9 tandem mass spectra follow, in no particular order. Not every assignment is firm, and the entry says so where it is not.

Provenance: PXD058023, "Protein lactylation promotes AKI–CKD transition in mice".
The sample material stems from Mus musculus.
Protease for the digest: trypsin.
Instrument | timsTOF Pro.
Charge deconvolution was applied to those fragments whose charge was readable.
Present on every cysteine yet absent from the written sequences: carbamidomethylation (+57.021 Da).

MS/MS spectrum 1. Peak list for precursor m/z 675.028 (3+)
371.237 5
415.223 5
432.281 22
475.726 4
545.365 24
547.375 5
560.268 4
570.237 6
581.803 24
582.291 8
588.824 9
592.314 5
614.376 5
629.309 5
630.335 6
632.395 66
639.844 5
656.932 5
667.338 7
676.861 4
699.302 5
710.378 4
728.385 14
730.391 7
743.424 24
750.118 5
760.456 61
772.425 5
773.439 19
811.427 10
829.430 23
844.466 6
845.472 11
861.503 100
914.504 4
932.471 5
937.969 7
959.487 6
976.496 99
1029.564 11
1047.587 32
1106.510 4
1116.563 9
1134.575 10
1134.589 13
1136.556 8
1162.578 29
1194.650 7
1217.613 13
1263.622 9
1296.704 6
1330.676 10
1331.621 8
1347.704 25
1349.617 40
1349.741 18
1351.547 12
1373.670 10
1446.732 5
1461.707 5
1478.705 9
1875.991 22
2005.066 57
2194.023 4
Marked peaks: b7^2 (415.223); y3 (432.281); y4 (545.365); y9-H2O^2 (588.824); b5 (629.309); y5 (632.395); y10-NH3^2 (639.844); b6-H2O (710.378); b6 (728.385); y6-NH3 (743.424); y6 (760.456); b7-H2O (811.427); b7 (829.430); y7 (861.503); b8 (976.496); y8-H2O (1029.564); y8 (1047.587); a9 (1134.589); b9 (1162.578); y9 (1194.650); b10 (1263.622); b11-H2O (1373.670); b12 (1478.705)
Leading candidate: LKEEEVTFWTQSLAK(hib)K (high)
PTMs: hydroxyisobutyrylation on K15
Matched intensity: 58%
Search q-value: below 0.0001

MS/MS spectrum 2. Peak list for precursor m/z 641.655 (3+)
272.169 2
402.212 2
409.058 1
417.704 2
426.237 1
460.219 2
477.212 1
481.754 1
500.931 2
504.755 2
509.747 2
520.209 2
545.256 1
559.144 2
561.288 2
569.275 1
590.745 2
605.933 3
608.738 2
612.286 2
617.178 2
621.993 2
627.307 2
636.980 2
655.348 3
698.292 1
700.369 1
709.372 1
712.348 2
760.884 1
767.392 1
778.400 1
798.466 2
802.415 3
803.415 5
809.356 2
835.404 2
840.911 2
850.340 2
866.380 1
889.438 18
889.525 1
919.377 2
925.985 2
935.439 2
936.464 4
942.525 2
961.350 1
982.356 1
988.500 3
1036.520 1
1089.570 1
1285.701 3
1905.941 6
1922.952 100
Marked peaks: b6^2 (417.704); b9^2 (561.288); y5 (655.348); y11-H2O^2 (700.369); y11^2 (709.372); y6 (802.415); y7 (889.438); b7 (935.439); y8 (988.500); y9 (1089.570); y10-H2O (1285.701); precursor (1922.952)
Leading candidate: DKFDNK(hib)TVSFEEHIK (very low)

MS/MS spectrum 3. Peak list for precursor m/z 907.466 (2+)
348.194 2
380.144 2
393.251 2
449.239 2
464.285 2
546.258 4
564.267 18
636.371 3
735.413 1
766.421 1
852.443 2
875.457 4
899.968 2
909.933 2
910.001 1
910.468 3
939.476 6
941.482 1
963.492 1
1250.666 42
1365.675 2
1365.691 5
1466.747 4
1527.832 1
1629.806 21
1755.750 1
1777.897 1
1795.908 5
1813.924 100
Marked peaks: b3 (348.194); internal YTD (380.144); y3 (393.251); b4 (449.239); y4 (464.285); b5-H2O (546.258); b5 (564.267); y6 (636.371); y8 (852.443); b7 (875.457); y9 (939.476); y11 (1250.666); y12 (1365.691); y13 (1466.747); y14 (1629.806); precursor (1813.924)
Leading candidate: ALYTDPK(hib)SSETAAFVK (high)
PTMs: hydroxyisobutyrylation on K7
Matched intensity: 90%
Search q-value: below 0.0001

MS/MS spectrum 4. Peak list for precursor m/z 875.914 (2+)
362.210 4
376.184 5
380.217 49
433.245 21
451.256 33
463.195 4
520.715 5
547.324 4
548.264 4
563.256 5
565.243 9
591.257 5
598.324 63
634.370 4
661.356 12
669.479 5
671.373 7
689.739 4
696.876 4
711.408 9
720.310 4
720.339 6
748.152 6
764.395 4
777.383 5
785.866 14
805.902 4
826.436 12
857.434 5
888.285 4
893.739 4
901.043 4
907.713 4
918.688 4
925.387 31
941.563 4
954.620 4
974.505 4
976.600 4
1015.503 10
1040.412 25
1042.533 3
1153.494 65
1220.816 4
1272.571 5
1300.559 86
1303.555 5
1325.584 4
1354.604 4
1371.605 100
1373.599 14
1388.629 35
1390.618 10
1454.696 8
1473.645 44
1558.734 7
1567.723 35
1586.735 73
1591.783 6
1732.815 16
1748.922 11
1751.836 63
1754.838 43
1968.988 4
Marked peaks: y2-H2O (362.210); internal DIF (376.184); y2 (380.217); y3-H2O (433.245); y3 (451.256); b9^2 (463.195); b10^2 (520.715); b5 (565.243); y4 (598.324); y5 (711.408); y6 (826.436); b9 (925.387); b10 (1040.412); b11 (1153.494); a12 (1272.571); b12 (1300.559); b13 (1371.605); b14-H2O (1567.723)
Leading candidate: HPESNTAGMDIFAK(hib)F (low)

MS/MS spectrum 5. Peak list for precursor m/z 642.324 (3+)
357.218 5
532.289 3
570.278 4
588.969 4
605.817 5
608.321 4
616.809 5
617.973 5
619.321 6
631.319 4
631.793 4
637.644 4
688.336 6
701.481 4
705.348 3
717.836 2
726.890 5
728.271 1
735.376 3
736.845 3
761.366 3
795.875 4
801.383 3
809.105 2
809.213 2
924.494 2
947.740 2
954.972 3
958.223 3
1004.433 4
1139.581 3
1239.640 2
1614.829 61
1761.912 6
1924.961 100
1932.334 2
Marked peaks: none
Leading candidate: unknown

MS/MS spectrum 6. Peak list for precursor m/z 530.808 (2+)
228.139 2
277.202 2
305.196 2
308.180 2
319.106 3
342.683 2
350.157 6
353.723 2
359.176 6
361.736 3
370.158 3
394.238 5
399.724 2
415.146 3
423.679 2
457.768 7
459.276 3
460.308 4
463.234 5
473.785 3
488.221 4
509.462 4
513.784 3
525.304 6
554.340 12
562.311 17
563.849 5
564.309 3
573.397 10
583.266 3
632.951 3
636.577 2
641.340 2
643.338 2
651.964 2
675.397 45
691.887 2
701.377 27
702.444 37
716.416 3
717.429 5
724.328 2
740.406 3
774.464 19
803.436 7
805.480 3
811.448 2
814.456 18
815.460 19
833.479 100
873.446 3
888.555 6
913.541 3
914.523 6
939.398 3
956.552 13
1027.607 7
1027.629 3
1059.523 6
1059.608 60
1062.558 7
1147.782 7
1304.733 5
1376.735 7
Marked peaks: b2 (228.139); b3 (359.176); y3 (460.308); y7^2 (473.785); b4 (488.221); y4 (573.397); y5 (702.444); y6-H2O (815.460); y6 (833.479)
Leading candidate: NLMEIVK(hib)K (moderate) or NLMEIVKK(hib) (very low)

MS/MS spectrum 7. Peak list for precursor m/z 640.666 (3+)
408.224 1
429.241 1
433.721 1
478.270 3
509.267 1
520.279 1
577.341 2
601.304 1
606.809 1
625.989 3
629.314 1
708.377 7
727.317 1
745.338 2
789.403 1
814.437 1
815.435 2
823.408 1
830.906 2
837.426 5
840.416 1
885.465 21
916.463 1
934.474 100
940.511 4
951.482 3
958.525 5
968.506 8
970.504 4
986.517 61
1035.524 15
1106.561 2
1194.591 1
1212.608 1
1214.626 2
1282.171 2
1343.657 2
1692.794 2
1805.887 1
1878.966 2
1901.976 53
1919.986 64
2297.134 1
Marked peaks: y4 (478.270); y9-H2O^2 (509.267); y5 (577.341); b10^2 (606.809); y6 (708.377); b6 (814.437); b14^2 (830.906); y7 (837.426); b7 (885.465); y8-H2O (916.463); y8 (934.474); a8 (958.525); b8-H2O (968.506); b8 (986.517); y9 (1035.524); y10 (1106.561); b10-H2O (1194.591); b10 (1212.608); b11 (1343.657); precursor (1919.986)
Leading candidate: LKDQDK(hib)ATPEMVSMLK (moderate) or LK(hib)DQDKATPEMVSMLK (very low)

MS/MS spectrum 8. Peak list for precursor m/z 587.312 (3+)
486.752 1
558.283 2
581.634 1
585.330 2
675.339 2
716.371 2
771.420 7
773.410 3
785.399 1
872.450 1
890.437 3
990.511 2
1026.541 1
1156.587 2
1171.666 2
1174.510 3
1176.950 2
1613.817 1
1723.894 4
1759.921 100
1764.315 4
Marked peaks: b9-NH3^2 (486.752); precursor-NH3^3 (581.634); b5 (585.330); b6 (716.371); y5 (771.420); b7-H2O (785.399); b8 (890.437); y8-H2O (1026.541); b13 (1613.817); precursor (1759.921)
Leading candidate: RIEVSMSSVK(hib)CLHK (very low)

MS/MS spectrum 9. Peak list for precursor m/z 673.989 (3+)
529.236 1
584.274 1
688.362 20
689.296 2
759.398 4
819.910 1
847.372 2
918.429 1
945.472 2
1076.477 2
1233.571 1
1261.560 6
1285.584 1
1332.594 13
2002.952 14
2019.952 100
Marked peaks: b10-H2O^2 (529.236); y5 (688.362); b6 (689.296); y6 (759.398); y14^2 (819.910); b8 (847.372); y7 (945.472); b11 (1261.560); b12 (1332.594); precursor (2019.952)
Leading candidate: EHN(deam)GHITGIDWAPK(hib)SDR (low)